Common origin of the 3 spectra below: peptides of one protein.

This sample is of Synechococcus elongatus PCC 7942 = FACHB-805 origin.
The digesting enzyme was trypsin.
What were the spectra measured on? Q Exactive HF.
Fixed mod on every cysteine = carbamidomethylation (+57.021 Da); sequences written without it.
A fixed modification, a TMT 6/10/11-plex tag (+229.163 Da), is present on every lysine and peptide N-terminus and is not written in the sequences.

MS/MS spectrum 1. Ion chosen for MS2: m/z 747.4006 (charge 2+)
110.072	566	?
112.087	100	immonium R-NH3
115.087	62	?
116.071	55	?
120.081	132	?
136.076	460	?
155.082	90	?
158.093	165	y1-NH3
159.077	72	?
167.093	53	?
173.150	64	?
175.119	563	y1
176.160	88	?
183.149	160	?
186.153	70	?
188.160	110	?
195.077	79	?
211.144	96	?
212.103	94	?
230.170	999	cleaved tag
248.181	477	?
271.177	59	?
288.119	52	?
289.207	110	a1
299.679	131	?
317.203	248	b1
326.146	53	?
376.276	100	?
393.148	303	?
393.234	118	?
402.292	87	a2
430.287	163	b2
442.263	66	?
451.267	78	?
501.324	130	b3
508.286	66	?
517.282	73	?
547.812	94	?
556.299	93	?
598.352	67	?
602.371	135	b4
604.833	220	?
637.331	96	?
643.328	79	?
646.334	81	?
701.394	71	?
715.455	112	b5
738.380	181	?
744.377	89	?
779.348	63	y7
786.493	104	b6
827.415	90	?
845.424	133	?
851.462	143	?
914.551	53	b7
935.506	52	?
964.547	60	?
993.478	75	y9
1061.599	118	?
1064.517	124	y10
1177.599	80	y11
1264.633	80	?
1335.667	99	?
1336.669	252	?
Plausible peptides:
* SLATLAQTCGSR [very high, 99%]

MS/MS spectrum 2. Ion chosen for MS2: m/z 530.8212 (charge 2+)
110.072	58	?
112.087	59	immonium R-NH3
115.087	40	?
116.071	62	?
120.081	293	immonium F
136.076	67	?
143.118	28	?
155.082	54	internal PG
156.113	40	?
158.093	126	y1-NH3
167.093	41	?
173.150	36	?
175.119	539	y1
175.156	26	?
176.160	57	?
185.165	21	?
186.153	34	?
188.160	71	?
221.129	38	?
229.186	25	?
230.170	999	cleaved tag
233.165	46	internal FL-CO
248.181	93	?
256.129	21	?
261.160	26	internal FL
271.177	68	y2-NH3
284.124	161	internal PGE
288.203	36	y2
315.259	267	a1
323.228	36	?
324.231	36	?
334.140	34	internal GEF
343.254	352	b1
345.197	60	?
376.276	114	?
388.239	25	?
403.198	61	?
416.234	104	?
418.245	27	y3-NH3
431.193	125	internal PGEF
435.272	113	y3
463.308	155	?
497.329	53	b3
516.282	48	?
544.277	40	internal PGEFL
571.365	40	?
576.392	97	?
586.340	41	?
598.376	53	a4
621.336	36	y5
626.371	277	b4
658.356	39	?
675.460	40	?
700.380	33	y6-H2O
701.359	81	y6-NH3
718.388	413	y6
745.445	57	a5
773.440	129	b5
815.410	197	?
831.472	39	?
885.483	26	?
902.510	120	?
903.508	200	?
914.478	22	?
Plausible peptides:
* LPGEFLR [very high, 99%]

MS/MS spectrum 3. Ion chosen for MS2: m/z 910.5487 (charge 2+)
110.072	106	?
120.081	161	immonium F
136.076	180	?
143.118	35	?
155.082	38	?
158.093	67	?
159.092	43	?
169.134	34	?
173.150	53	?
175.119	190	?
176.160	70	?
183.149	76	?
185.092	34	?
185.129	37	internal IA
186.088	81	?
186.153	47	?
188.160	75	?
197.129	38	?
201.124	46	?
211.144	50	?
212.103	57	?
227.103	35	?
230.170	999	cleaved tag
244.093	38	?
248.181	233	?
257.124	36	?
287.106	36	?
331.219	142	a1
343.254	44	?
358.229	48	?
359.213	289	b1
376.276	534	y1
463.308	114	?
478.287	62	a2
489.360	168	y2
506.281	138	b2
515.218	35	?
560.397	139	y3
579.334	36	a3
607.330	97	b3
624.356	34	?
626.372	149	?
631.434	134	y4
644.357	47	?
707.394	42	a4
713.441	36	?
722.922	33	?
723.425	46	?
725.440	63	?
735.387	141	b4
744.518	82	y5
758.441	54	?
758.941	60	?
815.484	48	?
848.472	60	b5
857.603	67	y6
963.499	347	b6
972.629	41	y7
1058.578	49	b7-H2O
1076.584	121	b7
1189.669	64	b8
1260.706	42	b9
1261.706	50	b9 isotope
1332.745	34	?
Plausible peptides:
* EFTQLDIIAAIK [very high, 99%]

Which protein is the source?
Uncharacterized AAA domain-containing protein ycf46 (Synpcc7942_0417, Q31R70).

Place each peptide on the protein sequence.
SLATLAQTCGSR (29-40), LPGEFLR (376-382), EFTQLDIIAAIK (452-463).

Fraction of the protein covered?
A total of 31 of 502 residues (6%).